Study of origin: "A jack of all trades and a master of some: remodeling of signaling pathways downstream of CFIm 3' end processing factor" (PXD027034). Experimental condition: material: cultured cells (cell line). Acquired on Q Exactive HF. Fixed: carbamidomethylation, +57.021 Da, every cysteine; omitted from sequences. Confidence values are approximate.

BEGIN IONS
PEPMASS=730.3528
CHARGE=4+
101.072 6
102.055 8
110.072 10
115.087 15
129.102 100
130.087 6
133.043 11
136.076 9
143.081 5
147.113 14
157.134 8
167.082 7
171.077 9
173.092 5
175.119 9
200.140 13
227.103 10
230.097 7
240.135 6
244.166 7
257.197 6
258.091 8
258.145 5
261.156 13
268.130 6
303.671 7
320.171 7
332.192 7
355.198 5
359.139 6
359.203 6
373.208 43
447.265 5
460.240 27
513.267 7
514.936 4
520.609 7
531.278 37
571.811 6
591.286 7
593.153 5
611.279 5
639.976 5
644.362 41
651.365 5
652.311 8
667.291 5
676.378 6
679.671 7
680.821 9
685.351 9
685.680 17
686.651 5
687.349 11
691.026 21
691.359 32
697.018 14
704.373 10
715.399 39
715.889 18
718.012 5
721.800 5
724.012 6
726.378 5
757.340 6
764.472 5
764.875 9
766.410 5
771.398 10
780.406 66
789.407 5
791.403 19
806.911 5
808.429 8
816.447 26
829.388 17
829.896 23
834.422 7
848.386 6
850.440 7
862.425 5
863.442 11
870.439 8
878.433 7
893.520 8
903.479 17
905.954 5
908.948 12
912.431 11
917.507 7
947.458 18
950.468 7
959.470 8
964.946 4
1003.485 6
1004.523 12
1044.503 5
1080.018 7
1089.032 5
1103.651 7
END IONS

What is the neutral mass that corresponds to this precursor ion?
Applying (m/z − 1.00728) × 4 yields 2917.382 Da.

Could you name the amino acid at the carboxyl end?
Residue: lysine (K).

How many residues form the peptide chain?
The peptide has 25 residues.

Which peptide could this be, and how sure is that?
KKHIKEEPLS(ph)EEEPCTSTAIASPEK, 0.99

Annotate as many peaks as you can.
102.055: imm(E) | 110.072: imm(H) | 129.102: b2++ | 130.087: y1-NH3 | 133.043: imm(C(cam)) | 147.113: y1 | 173.092: int TA | 227.103: int EP | 230.097: int PC-CO | 257.197: b2 | 258.091: int PC | 258.145: y2-H2O | 355.198: y3-H2O | 359.139: int PCT | 373.208: y3 | 447.265: b7++ | 460.240: y4 | 513.267: y5-H2O | 531.278: y5 | 644.362: y6 | 651.365: b11-H3PO4++ | 715.399: y7 | 715.889: b12-H3PO4++ | 764.472: b6 | 764.875: b12++ | 780.406: b13-H3PO4++ | 816.447: y8 | 829.388: b13++ | 829.896: b13++ 13C | 893.520: b7 | 903.479: y9 | 908.948: b15-H3PO4++ | 959.470: b16-H3PO4++ | 1004.523: y10 | 1089.032: b19-H3PO4++ | 1103.651: b9

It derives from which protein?
Nucleolar protein 58 (NOP58, Q9Y2X3), residues 493 to 517.

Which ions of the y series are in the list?
y1, y3, y4, y5, y6, y7, y8, y9 and y10.

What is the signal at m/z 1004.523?
At m/z 1004.523 the ion is y10, which denotes the last 10 residues (TSTAIASPEK), charge 1+.